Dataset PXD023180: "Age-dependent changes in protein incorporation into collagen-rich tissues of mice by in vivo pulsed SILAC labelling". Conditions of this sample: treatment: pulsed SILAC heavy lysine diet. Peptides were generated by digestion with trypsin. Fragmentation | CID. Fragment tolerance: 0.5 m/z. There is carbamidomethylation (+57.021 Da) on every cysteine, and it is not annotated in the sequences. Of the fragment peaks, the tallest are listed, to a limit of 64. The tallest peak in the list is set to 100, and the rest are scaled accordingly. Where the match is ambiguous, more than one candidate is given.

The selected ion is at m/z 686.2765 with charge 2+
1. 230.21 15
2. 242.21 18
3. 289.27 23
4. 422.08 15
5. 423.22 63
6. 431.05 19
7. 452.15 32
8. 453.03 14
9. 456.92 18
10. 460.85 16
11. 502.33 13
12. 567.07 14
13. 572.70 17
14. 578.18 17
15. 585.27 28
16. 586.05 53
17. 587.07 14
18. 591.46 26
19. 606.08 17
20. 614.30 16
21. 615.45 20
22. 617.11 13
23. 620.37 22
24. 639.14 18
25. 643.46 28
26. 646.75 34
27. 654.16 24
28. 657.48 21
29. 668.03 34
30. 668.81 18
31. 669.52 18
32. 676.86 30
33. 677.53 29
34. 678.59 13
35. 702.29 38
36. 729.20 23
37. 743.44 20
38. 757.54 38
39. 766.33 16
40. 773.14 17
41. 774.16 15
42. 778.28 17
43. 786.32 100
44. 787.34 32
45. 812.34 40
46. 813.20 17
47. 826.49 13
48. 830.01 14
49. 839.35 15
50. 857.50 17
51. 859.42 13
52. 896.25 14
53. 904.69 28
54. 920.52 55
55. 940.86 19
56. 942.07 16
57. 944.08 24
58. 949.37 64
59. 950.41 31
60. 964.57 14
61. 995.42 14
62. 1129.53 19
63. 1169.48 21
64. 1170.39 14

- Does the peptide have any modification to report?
  Yes, specifically acetylation on the N-terminus.

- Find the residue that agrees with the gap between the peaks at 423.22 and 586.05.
  A residue mass of 163.06, that of tyrosine (Y), matches the observed gap of 162.83.

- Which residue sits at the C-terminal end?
  R, arginine.

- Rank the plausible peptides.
  1. (ac)-CGYYGNYYGGR, confident

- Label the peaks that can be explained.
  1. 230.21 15 [unassigned]
2. 242.21 18 [unassigned]
3. 289.27 23 [y3]
4. 422.08 15 [unassigned]
5. 423.22 63 [b3]
6. 431.05 19 [unassigned]
7. 452.15 32 [y4]
8. 453.03 14 [unassigned]
9. 456.92 18 [unassigned]
10. 460.85 16 [unassigned]
11. 502.33 13 [unassigned]
12. 567.07 14 [unassigned]
13. 572.70 17 [unassigned]
14. 578.18 17 [unassigned]
15. 585.27 28 [y10(2+)]
16. 586.05 53 [b4]
17. 587.07 14 [b4 isotope]
18. 591.46 26 [unassigned]
19. 606.08 17 [unassigned]
20. 614.30 16 [unassigned]
21. 615.45 20 [y5]
22. 617.11 13 [unassigned]
23. 620.37 22 [unassigned]
24. 639.14 18 [unassigned]
25. 643.46 28 [unassigned]
26. 646.75 34 [unassigned]
27. 654.16 24 [unassigned]
28. 657.48 21 [unassigned]
29. 668.03 34 [unassigned]
30. 668.81 18 [unassigned]
31. 669.52 18 [unassigned]
32. 676.86 30 [unassigned]
33. 677.53 29 [parent-H2O(2+)]
34. 678.59 13 [unassigned]
35. 702.29 38 [unassigned]
36. 729.20 23 [y6]
37. 743.44 20 [unassigned]
38. 757.54 38 [unassigned]
39. 766.33 16 [unassigned]
40. 773.14 17 [unassigned]
41. 774.16 15 [unassigned]
42. 778.28 17 [unassigned]
43. 786.32 100 [y7]
44. 787.34 32 [y7 isotope]
45. 812.34 40 [unassigned]
46. 813.20 17 [unassigned]
47. 826.49 13 [unassigned]
48. 830.01 14 [unassigned]
49. 839.35 15 [unassigned]
50. 857.50 17 [unassigned]
51. 859.42 13 [unassigned]
52. 896.25 14 [unassigned]
53. 904.69 28 [unassigned]
54. 920.52 55 [b7]
55. 940.86 19 [unassigned]
56. 942.07 16 [unassigned]
57. 944.08 24 [unassigned]
58. 949.37 64 [y8]
59. 950.41 31 [y8 isotope]
60. 964.57 14 [unassigned]
61. 995.42 14 [unassigned]
62. 1129.53 19 [unassigned]
63. 1169.48 21 [y10]
64. 1170.39 14 [y10 isotope]

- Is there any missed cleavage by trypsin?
  None present.

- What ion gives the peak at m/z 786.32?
  At m/z 786.32 the ion is y7, which denotes the last 7 residues (GNYYGGR), charge 1+.

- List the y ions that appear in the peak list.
  y3, y4, y5, y6, y7, y8 and y10.